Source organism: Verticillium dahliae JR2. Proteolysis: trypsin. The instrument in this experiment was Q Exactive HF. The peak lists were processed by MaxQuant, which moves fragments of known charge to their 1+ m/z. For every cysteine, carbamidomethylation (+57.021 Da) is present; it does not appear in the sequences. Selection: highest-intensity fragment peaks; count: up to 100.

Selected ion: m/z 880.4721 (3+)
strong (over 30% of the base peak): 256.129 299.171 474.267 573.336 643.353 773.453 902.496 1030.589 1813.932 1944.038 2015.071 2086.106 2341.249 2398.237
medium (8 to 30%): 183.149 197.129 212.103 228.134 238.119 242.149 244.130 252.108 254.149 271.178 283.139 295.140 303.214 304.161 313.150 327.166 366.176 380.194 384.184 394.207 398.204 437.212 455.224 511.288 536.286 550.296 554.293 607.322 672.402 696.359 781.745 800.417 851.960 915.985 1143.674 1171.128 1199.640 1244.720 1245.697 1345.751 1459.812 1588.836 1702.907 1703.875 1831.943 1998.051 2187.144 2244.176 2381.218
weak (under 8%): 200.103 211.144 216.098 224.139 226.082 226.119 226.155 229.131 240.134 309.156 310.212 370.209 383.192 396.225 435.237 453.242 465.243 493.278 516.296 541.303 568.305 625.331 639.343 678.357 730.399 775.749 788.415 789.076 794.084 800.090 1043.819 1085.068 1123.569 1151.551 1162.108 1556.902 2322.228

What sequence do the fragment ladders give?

The precursor, m/z 880.4721 with charge state 3+, has neutral mass 2638.394 Da.

Starting from water plus a proton (19.018), the y series reads from the C-terminus:
y2 304.161: +285.143 = possibly E + R, or V + W (order not shown)
y4 474.267: +170.106 = possibly A + V, or G + L/I (order not shown)
y5 573.336: +99.069 = V
y6 672.402: +99.066 = V
y7 773.453: +101.051 = T
y8 902.496: +129.043 = E
y9 1030.589: +128.093 = K
y10 1143.674: +113.085 = L/I
y11 1244.720: +101.046 = T
y12 1345.751: +101.031 = T
y13 1459.812: +114.061 = N
y14 1588.836: +129.024 = E
y? 1944.038: +355.202 = an unresolved gap
y? 2015.071: +71.033 = A
y? 2086.106: +71.035 = A
y? 2187.144: +101.038 = T
y? 2244.176: +57.032 = G
y? 2341.249: +97.073 = P
Interval from the last y ion to the full peptide (MH+): 298.15 = an unresolved gap

b series read N-terminus first; origin at a proton (1.007):
b? 242.149: +241.142 = possibly L/I + Q (order not shown)
b? 299.171: +57.022 = G
b? 396.225: +97.054 = P
b? 453.242: +57.017 = G
b? 554.293: +101.051 = T
b? 625.331: +71.038 = A
b? 696.359: +71.028 = A

Sequence with mass gaps: [241.142]GPGTAA[355.202]ENTTLKETVV[170.106][285.143]. L is written for L/I.

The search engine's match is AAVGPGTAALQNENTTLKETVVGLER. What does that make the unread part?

The gap of 241.142 is AAV, calculated 241.143.
The gap of 355.202 is LQN, calculated 355.186.
The gap of 170.106 is GL, calculated 170.106.
The gap of 285.143 is ER, calculated 285.144.
Its calculated mass is 2638.393 Da, and the precursor gives 2638.394.

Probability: 99%
Assignments: y2 at 304.16 | y4 at 474.27 | y5 at 573.34 | y6 at 672.40 | y7 at 773.45 | y8 at 902.50 | y9 at 1030.59 | y10 at 1143.67 | y11 at 1244.72 | y12 at 1345.75 | y13 at 1459.81 | y13++ at 730.40 | y14 at 1588.84 | y15 at 1702.91 | y15++ at 851.96 | y16++ at 915.99 | y17 at 1944.04 | y18 at 2015.07 | y19 at 2086.11 | y20 at 2187.14 | y21 at 2244.18 | y22 at 2341.25 | y22++ at 1171.13 | y23 at 2398.24 | y23++ at 1199.64 | y23+++ at 800.09 | b3 at 242.15 | b4 at 299.17 | b5 at 396.23 | b6 at 453.24 | b7 at 554.29 | b8 at 625.33 | b9 at 696.36 | y16-NH3 at 1813.93 | y18-NH3 at 1998.05 | y20-H2O++ at 1085.07 | y22-H2O++ at 1162.11 | y23-NH3 at 2381.22 | b3-H2O at 224.14 | b6-H2O at 435.24 | b7-H2O at 536.29 | b8-H2O at 607.32 | b9-H2O at 678.36 | a4 at 271.18 | internal-GPG at 212.10 | internal-NT at 216.10 | internal-TAA-H2O at 226.12 | internal-AVG at 228.13 | internal-PGT-H2O at 238.12 | internal-TAA at 244.13 | internal-VGP at 254.15 | internal-PGT at 256.13 | internal-GPGT at 313.15 | internal-PGTA at 327.17 | internal-PGTAA at 398.20 | internal-PGTAAL at 511.29